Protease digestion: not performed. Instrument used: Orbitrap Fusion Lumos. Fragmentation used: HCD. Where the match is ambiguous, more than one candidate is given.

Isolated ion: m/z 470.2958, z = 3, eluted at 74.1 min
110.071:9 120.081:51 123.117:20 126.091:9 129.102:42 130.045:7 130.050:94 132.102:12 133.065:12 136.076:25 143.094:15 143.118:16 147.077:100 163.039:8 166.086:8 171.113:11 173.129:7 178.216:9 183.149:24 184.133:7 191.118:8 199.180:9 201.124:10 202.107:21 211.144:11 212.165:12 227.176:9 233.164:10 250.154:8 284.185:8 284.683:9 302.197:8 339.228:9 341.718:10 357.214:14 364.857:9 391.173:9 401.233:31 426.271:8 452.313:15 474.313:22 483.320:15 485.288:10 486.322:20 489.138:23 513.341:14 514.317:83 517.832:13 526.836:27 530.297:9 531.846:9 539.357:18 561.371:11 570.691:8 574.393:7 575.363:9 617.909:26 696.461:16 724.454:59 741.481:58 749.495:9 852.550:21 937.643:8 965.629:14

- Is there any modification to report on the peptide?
  No.

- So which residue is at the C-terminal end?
  That is glutamine (Q).

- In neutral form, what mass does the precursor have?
  1407.866 Da = 3 × (m/z − 1.00728).

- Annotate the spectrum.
  147.077 y1, 357.214 y3, 401.233 b3, 514.317 b4, 724.454 b6, 852.550 b7, 965.629 b8, 483.320 b8²⁺, 526.836 b9²⁺, 575.363 b10²⁺, 130.050 y1-NH3, 474.313 b8-H2O²⁺, 517.832 b9-H2O²⁺, 486.322 a4, 696.461 a6, 937.643 a8, 173.129 int IS-CO, 183.149 int IP-CO, 201.124 int IS, 211.144 int IP, 426.271 int KISP, 539.357 int PLKIS

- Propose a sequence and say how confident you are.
  1. RIMIPLKISPLQ: 0.99

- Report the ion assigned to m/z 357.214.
  The m/z 357.214 peak is y3, meaning the last 3 residues (PLQ), charge 1+.

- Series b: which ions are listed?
  b3, b4, b6, b7, b8, b9 and b10.

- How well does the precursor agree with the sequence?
  m/z calculated: 470.2951. Resulting error: +1.4 ppm.